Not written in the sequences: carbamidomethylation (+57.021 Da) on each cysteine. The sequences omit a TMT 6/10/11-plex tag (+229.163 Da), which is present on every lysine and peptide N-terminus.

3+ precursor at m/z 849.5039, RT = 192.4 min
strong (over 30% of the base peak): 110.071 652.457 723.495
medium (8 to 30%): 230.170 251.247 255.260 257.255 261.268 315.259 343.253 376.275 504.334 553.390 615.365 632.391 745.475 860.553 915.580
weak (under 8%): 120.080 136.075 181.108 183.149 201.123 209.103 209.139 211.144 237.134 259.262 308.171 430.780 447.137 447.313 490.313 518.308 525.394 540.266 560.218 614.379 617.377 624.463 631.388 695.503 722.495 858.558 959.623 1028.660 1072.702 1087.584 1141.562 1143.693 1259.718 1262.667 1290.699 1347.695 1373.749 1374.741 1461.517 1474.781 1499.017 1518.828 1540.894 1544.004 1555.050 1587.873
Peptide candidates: {"IPLVAHVITDDDIGLLQGAK": "very high, 99%"}
Matched intensity: 79%
Cleavages seen: 17 of 19
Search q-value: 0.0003
Source protein: Cilia- and flagella-associated protein 69 ARM repeats domain-containing protein (MGAL_10B042401, A0A8B6CFP4)
Residues: 29-48
Organism: Mytilus galloprovincialis
Order taken from the database: P2-L3
Peak identities: 110.071 is H immonium, 181.108 is int. AH-CO, 183.149 is int. PL-CO, 209.103 is int. AH, 209.139 is int. HV-CO, 211.144 is int. PL, 230.170 is tag ion, 237.134 is int. HV, 308.171 is int. VAH, 315.259 is a1, 343.253 is b1, 376.275 is y1, 430.780 is b6++, 447.137 is int. TDDD, 447.313 is y2, 504.334 is y3, 518.308 is int. PLVAH, 525.394 is a3, 553.390 is b3, 614.379 is y4-H2O, 615.365 is y4-NH3, 617.377 is int. PLVAHV, 624.463 is a4, 632.391 is y4, 652.457 is b4, 695.503 is a5, 723.495 is b5, 745.475 is y5, 858.558 is y6, 860.553 is b6, 915.580 is y7, 959.623 is b7, 1028.660 is y8, 1072.702 is b8, 1143.693 is y9, 1373.749 is y11, 1374.741 is y11 13C, 1474.781 is y12, 1518.828 is b12, 1587.873 is y13

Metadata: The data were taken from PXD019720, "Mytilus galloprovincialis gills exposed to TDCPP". The specimen is from Mytilus galloprovincialis. Digestion was done with trypsin. The measurements were made on LTQ Orbitrap Elite.